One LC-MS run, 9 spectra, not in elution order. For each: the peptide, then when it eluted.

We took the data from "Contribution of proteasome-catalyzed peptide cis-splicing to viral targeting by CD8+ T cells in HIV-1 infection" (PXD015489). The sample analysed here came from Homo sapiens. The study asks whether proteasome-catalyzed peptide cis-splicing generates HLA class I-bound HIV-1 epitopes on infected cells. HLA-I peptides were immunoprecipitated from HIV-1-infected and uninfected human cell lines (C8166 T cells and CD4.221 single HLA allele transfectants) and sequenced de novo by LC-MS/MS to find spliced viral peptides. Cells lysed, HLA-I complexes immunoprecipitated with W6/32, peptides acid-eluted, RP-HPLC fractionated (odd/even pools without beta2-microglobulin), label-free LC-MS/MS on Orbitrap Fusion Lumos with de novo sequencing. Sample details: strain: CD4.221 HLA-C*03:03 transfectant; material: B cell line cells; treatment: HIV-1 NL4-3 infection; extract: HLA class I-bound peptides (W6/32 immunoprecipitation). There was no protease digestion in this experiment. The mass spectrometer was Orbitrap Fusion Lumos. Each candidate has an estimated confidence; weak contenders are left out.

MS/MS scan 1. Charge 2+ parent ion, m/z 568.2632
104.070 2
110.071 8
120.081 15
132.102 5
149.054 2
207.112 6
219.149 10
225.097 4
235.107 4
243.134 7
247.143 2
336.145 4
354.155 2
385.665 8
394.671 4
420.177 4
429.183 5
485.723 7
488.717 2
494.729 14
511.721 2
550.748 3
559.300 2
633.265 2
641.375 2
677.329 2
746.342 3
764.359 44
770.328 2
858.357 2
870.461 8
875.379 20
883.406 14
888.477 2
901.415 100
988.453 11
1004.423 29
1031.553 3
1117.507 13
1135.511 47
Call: FSHSRMEEL
Reliability: high, 99%
Fragment ions:
104.070 2 unassigned
110.071 8 Imm-H
120.081 15 Imm-F
132.102 5 y1
149.054 2 unassigned
207.112 6 a2
219.149 10 unassigned
225.097 4 internal-SH
235.107 4 b2
243.134 7 y2-H2O
247.143 2 unassigned
336.145 4 unassigned
354.155 2 b3-H2O
385.665 8 unassigned
394.671 4 unassigned
420.177 4 unassigned
429.183 5 unassigned
485.723 7 y8-H2O++
488.717 2 unassigned
494.729 14 y8++
511.721 2 unassigned
550.748 3 unassigned
559.300 2 unassigned
633.265 2 unassigned
641.375 2 unassigned
677.329 2 y5
746.342 3 b6
764.359 44 y6
770.328 2 unassigned
858.357 2 b7-NH3
870.461 8 unassigned
875.379 20 b7
883.406 14 y7-H2O
888.477 2 unassigned
901.415 100 y7
988.453 11 y8
1004.423 29 b8
1031.553 3 unassigned
1117.507 13 unassigned
1135.511 47 precursor
RT: 46.4 min

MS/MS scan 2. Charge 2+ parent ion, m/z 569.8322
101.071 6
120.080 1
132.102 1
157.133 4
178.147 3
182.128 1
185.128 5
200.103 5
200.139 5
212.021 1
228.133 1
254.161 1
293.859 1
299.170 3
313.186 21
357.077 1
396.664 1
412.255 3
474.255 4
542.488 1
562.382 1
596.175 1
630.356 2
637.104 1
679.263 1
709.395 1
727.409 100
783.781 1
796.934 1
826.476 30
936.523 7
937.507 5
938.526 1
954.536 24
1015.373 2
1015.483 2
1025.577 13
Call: IAQVPRPGTSL
Reliability: high, 99%
Fragment ions:
101.071 6 Imm-Q
120.080 1 unassigned
132.102 1 y1
157.133 4 a2
178.147 3 unassigned
182.128 1 unassigned
185.128 5 b2
200.103 5 internal-AQ
200.139 5 internal-QV-CO
212.021 1 unassigned
228.133 1 internal-QV
254.161 1 internal-PR
293.859 1 unassigned
299.170 3 internal-AQV
313.186 21 b3
357.077 1 unassigned
396.664 1 unassigned
412.255 3 b4
474.255 4 y5
542.488 1 unassigned
562.382 1 unassigned
596.175 1 unassigned
630.356 2 y6
637.104 1 unassigned
679.263 1 unassigned
709.395 1 y7-H2O
727.409 100 y7
783.781 1 unassigned
796.934 1 unassigned
826.476 30 y8
936.523 7 y9-H2O
937.507 5 y9-NH3
938.526 1 unassigned
954.536 24 y9
1015.373 2 unassigned
1015.483 2 unassigned
1025.577 13 y10
RT: 58.8 min

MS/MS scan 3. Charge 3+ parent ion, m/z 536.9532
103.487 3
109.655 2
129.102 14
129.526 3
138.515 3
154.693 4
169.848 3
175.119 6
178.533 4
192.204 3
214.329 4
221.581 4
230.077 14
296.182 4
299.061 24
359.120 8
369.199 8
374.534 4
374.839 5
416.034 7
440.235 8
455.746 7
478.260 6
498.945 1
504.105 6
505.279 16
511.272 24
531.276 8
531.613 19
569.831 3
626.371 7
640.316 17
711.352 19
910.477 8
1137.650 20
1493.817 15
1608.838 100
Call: DNEIKVAKAEAAGHR
Reliability: high, 99%
Fragment ions:
103.487 3 unassigned
109.655 2 unassigned
129.102 14 unassigned
129.526 3 unassigned
138.515 3 unassigned
154.693 4 unassigned
169.848 3 unassigned
175.119 6 y1
178.533 4 unassigned
192.204 3 unassigned
214.329 4 unassigned
221.581 4 unassigned
230.077 14 b2
296.182 4 unassigned
299.061 24 unassigned
359.120 8 b3
369.199 8 y3
374.534 4 unassigned
374.839 5 unassigned
416.034 7 unassigned
440.235 8 y4
455.746 7 y9++
478.260 6 unassigned
498.945 1 unassigned
504.105 6 unassigned
505.279 16 y10++
511.272 24 y5
531.276 8 precursor-NH3+++
531.613 19 unassigned
569.831 3 unassigned
626.371 7 unassigned
640.316 17 y6
711.352 19 y7
910.477 8 y9
1137.650 20 y11
1493.817 15 y14
1608.838 100 precursor
RT: 34.5 min

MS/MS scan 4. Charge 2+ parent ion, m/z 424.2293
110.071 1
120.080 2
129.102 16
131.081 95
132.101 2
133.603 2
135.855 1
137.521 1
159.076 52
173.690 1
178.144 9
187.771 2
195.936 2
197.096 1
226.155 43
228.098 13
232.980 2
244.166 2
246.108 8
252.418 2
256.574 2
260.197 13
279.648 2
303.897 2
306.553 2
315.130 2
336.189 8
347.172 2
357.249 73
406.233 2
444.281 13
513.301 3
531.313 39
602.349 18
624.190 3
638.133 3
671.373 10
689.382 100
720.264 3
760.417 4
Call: SASASSPKL
Reliability: high, 99%
Fragment ions:
110.071 1 unassigned
120.080 2 unassigned
129.102 16 unassigned
131.081 95 a2
132.101 2 y1
133.603 2 unassigned
135.855 1 unassigned
137.521 1 unassigned
159.076 52 b2
173.690 1 unassigned
178.144 9 unassigned
187.771 2 unassigned
195.936 2 unassigned
197.096 1 unassigned
226.155 43 internal-PK
228.098 13 b3-H2O
232.980 2 unassigned
244.166 2 unassigned
246.108 8 b3
252.418 2 unassigned
256.574 2 unassigned
260.197 13 y2
279.648 2 unassigned
303.897 2 unassigned
306.553 2 unassigned
315.130 2 unassigned
336.189 8 y7-H2O++
347.172 2 unassigned
357.249 73 y3
406.233 2 unassigned
444.281 13 y4
513.301 3 y5-H2O
531.313 39 y5
602.349 18 y6
624.190 3 unassigned
638.133 3 unassigned
671.373 10 y7-H2O
689.382 100 y7
720.264 3 unassigned
760.417 4 y8
RT: 30.6 min

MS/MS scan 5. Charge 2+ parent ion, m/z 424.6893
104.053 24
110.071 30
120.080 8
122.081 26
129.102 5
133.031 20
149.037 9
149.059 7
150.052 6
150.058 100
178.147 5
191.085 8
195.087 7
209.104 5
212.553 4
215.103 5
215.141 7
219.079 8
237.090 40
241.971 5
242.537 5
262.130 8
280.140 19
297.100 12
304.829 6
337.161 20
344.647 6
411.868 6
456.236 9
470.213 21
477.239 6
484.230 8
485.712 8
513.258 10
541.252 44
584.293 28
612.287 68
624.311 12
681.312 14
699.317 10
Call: AAHGFGASM
Reliability: high, 99%
Fragment ions:
104.053 24 Imm-M
110.071 30 Imm-H
120.080 8 Imm-F
122.081 26 unassigned
129.102 5 unassigned
133.031 20 unassigned
149.037 9 unassigned
149.059 7 unassigned
150.052 6 unassigned
150.058 100 y1
178.147 5 unassigned
191.085 8 unassigned
195.087 7 internal-HG
209.104 5 internal-AH
212.553 4 unassigned
215.103 5 unassigned
215.141 7 unassigned
219.079 8 y2-H2O
237.090 40 y2
241.971 5 unassigned
242.537 5 unassigned
262.130 8 b3-H2O
280.140 19 b3
297.100 12 unassigned
304.829 6 unassigned
337.161 20 b4
344.647 6 y7-H2O++
411.868 6 unassigned
456.236 9 a5
470.213 21 unassigned
477.239 6 unassigned
484.230 8 b5
485.712 8 unassigned
513.258 10 a6
541.252 44 b6
584.293 28 a7
612.287 68 b7
624.311 12 unassigned
681.312 14 b8-H2O
699.317 10 b8
RT: 41.4 min

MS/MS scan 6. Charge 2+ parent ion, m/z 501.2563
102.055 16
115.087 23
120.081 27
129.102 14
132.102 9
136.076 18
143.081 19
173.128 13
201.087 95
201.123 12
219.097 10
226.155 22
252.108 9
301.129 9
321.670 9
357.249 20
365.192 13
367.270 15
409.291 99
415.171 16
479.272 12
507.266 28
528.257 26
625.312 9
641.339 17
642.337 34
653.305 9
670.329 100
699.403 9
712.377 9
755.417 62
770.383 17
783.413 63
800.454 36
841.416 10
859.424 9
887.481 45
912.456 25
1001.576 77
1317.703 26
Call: AAINHYIEA
Reliability: high, 99%
Fragment ions:
102.055 16 Imm-E
115.087 23 a2
120.081 27 unassigned
129.102 14 unassigned
132.102 9 unassigned
136.076 18 Imm-Y
143.081 19 b2
173.128 13 unassigned
201.087 95 y2-H2O
201.123 12 unassigned
219.097 10 y2
226.155 22 unassigned
252.108 9 unassigned
301.129 9 unassigned
321.670 9 unassigned
357.249 20 unassigned
365.192 13 internal-INH
367.270 15 unassigned
409.291 99 unassigned
415.171 16 internal-NHY
479.272 12 a5
507.266 28 b5
528.257 26 internal-INHY
625.312 9 unassigned
641.339 17 unassigned
642.337 34 a6
653.305 9 b6-NH3
670.329 100 b6
699.403 9 unassigned
712.377 9 unassigned
755.417 62 a7
770.383 17 unassigned
783.413 63 b7
800.454 36 unassigned
841.416 10 y7-H2O
859.424 9 y7
887.481 45 unassigned
912.456 25 b8
1001.576 77 unassigned
1317.703 26 unassigned
RT: 54.8 min

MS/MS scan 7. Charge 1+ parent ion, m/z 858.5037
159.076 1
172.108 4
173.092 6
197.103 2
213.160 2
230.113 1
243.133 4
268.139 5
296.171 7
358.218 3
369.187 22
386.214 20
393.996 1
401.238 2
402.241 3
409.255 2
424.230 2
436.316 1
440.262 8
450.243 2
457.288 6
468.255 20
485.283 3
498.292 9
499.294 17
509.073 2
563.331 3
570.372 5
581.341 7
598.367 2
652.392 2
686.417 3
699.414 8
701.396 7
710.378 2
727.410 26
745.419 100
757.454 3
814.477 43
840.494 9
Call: TAGRVLEL
Reliability: high, 99%
Fragment ions:
159.076 1 unassigned
172.108 4 unassigned
173.092 6 b2
197.103 2 unassigned
213.160 2 unassigned
230.113 1 b3
243.133 4 y2-H2O
268.139 5 unassigned
296.171 7 unassigned
358.218 3 a4
369.187 22 b4-NH3
386.214 20 b4
393.996 1 unassigned
401.238 2 unassigned
402.241 3 unassigned
409.255 2 unassigned
424.230 2 unassigned
436.316 1 unassigned
440.262 8 unassigned
450.243 2 unassigned
457.288 6 a5
468.255 20 b5-NH3
485.283 3 b5
498.292 9 unassigned
499.294 17 unassigned
509.073 2 unassigned
563.331 3 unassigned
570.372 5 a6
581.341 7 b6-NH3
598.367 2 b6
652.392 2 unassigned
686.417 3 y6
699.414 8 a7
701.396 7 unassigned
710.378 2 b7-NH3
727.410 26 b7
745.419 100 unassigned
757.454 3 y7
814.477 43 unassigned
840.494 9 precursor-H2O
RT: 60.9 min

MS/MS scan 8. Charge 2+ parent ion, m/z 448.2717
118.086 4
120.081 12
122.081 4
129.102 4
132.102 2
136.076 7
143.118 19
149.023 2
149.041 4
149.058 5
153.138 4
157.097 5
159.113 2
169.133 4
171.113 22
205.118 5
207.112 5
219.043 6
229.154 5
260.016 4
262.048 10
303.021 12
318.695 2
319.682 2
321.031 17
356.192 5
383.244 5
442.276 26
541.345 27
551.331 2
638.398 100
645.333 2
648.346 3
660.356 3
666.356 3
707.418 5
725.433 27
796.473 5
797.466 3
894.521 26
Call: VASPVGRPL
Reliability: high, 99%
Fragment ions:
118.086 4 unassigned
120.081 12 unassigned
122.081 4 unassigned
129.102 4 internal-VG-CO
132.102 2 y1
136.076 7 unassigned
143.118 19 a2
149.023 2 unassigned
149.041 4 unassigned
149.058 5 unassigned
153.138 4 unassigned
157.097 5 internal-VG
159.113 2 unassigned
169.133 4 unassigned
171.113 22 b2
205.118 5 unassigned
207.112 5 unassigned
219.043 6 unassigned
229.154 5 y2
260.016 4 unassigned
262.048 10 unassigned
303.021 12 unassigned
318.695 2 unassigned
319.682 2 unassigned
321.031 17 unassigned
356.192 5 unassigned
383.244 5 unassigned
442.276 26 y4
541.345 27 y5
551.331 2 unassigned
638.398 100 y6
645.333 2 unassigned
648.346 3 unassigned
660.356 3 unassigned
666.356 3 unassigned
707.418 5 y7-H2O
725.433 27 y7
796.473 5 y8
797.466 3 unassigned
894.521 26 unassigned
RT: 49.0 min

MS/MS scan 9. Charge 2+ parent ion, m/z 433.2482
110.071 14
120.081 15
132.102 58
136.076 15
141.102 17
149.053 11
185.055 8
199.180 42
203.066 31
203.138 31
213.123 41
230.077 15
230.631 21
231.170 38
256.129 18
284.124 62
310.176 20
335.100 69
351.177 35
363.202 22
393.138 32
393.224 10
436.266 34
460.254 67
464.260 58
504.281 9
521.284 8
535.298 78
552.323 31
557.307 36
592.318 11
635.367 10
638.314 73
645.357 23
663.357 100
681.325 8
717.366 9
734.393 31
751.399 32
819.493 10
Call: AAAHLAQAL
Reliability: high, 99%
Fragment ions:
110.071 14 Imm-H
120.081 15 unassigned
132.102 58 y1
136.076 15 unassigned
141.102 17 unassigned
149.053 11 unassigned
185.055 8 unassigned
199.180 42 unassigned
203.066 31 unassigned
203.138 31 y2
213.123 41 unassigned
230.077 15 unassigned
230.631 21 unassigned
231.170 38 unassigned
256.129 18 unassigned
284.124 62 unassigned
310.176 20 unassigned
335.100 69 unassigned
351.177 35 b4
363.202 22 unassigned
393.138 32 unassigned
393.224 10 internal-AAHL
436.266 34 a5
460.254 67 unassigned
464.260 58 b5
504.281 9 unassigned
521.284 8 unassigned
535.298 78 b6
552.323 31 unassigned
557.307 36 unassigned
592.318 11 unassigned
635.367 10 unassigned
638.314 73 unassigned
645.357 23 unassigned
663.357 100 b7
681.325 8 unassigned
717.366 9 b8-NH3
734.393 31 b8
751.399 32 unassigned
819.493 10 unassigned
RT: 49.1 min